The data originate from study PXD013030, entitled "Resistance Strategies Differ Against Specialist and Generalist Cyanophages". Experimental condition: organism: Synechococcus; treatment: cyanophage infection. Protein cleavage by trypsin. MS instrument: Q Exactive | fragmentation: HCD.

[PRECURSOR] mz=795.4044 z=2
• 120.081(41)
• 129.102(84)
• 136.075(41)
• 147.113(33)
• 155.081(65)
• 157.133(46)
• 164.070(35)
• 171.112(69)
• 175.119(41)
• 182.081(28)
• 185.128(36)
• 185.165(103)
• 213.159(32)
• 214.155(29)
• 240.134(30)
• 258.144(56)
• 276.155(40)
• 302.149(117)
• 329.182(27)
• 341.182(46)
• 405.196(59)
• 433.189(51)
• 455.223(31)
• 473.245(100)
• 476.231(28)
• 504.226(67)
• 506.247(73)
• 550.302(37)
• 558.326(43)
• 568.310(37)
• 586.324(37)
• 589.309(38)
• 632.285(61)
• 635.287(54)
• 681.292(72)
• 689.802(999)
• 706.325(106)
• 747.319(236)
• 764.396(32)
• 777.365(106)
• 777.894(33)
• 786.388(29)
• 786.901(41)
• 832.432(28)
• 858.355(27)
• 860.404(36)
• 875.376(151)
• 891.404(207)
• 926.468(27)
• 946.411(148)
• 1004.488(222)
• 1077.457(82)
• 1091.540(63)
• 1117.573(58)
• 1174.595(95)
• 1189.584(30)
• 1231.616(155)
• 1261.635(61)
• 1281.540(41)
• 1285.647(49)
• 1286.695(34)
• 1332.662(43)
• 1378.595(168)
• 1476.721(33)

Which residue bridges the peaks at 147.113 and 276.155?
The step is 129.042; glutamate (E) has residue mass 129.043 and matches it.

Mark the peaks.
y(1)-H2O+: 129.102
y(1)+: 147.113
b(2)+: 171.112
b(3)-H2O+: 240.134
b(3)+: 258.144
y(2)+: 276.155
int(TGGL): 329.182
b(4)-H2O+: 341.182
y(3)+: 405.196
b(6)-H2O+: 455.223
y(4)+: 506.247
a(7)+: 558.326
b(7)-H2O+: 568.310
b(7)+: 586.324
y(5)+: 635.287
y(6)+: 706.325
y(7)+: 777.365
y(8)+: 891.404
y(9)+: 1004.488
y(10)+: 1117.573
y(11)+: 1174.595
y(12)+: 1231.616
y(13)+: 1332.662
y(15)+: 1476.721

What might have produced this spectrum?
IGSTGGLLNAAETEEK [very high, 99%]

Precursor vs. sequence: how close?
Theoretical m/z = 795.4045, thus error = -0.1 ppm.

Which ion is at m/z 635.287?
m/z 635.287 = y(5)+; the last 5 residues (ETEEK), charge 1+.

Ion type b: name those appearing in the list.
b2, b3 and b7.

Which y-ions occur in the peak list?
y1, y2, y3, y4, y5, y6, y7, y8, y9, y10, y11, y12, y13 and y15.